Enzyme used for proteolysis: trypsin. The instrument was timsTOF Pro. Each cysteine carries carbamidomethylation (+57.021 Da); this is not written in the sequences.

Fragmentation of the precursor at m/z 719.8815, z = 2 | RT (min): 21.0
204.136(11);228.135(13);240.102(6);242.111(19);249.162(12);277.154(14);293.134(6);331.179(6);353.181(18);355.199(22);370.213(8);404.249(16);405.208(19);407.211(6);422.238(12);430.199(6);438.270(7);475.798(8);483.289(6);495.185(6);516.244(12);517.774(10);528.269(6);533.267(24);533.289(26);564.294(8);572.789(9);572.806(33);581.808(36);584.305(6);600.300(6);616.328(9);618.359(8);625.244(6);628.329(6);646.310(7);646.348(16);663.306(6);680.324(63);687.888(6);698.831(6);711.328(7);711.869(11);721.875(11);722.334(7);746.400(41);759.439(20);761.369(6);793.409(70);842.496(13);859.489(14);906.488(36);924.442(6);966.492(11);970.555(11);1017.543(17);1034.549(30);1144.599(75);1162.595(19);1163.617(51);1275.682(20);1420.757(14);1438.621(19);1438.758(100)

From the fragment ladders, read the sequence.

The 2+ precursor at m/z 719.8815 corresponds to a neutral mass of 1437.748 Da.

The y series is read from the C-terminus and starts from water plus a proton (19.018):
y2 204.136: +185.118 = a gap that may be G + K (this step gives no order)
y4 404.249: +200.113 = a gap that may be L/I + S, or T + V (this step gives no order)
y5 533.289: +129.040 = E
y6 680.324: +147.035 = M(+15.99)
y7 793.409: +113.085 = L/I
y9 1034.549: +241.140 = a gap that may be L/I + Q (this step gives no order)
y10 1162.595: +128.046 = Q
y11 1275.682: +113.087 = L/I
Spacing between the final y ion and MH+: 163.07 = Y

The b series goes from the N-terminus, and its starting value is a proton (1.007):
b2 277.154: +276.147 = a gap that may be L/I + Y (this step gives no order)
b3 405.208: +128.054 = Q
b4 533.267: +128.059 = Q
b5 646.348: +113.081 = L/I
b6 759.439: +113.091 = L/I
b7 906.488: +147.049 = M(+15.99)

From these steps alone: YLQQLLM[Oxidation]E<gap 200.113><gap 185.118>. Mass does not tell L from I, so L stands for either.

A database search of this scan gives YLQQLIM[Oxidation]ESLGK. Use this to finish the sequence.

200.113 Da is SL, whose residues add up to 200.116.
185.118 Da is GK, whose residues add up to 185.116.
Peptide mass: 1437.754 Da (calculated).

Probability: 99%
Peak assignments:
204.136,y2
249.162,a2
277.154,b2
404.249,y4
405.208,b3
483.289,internal-LQQL
516.244,b4-NH3
517.774,y9^2
533.267,b4
533.289,y5
572.806,y10-H2O^2
581.808,y10^2
616.328,y6-CH4SO
618.359,a5
628.329,b5-H2O
646.348,b5
663.306,y6-NH3
680.324,y6
759.439,b6
793.409,y7
842.496,y8-CH4SO
906.488,b7
970.555,y9-CH4SO
1017.543,y9-NH3
1034.549,y9
1144.599,y10-H2O
1162.595,y10
1275.682,y11
1438.758,p